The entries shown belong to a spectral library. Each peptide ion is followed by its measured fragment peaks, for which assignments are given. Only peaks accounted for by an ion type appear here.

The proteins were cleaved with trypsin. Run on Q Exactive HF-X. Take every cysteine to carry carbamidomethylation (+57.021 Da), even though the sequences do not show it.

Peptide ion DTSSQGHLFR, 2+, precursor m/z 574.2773
[110.071,100.0] = imm. H
[629.350,84.0] = y5
[931.471,68.9] = y8
[175.118,61.1] = y1
[189.086,55.9] = a2
[844.440,47.0] = y7
[217.081,38.6] = b2
[757.410,31.5] = y6
[286.103,30.2] = b3-H2O
[466.239,29.0] = y8^2+
[199.071,28.0] = b2-H2O
[322.186,26.9] = y2
[422.723,23.8] = y7^2+
[435.270,23.0] = y3
[572.329,22.3] = y4
[251.149,15.6] = internal HL
Estimated confidence: firm, 99%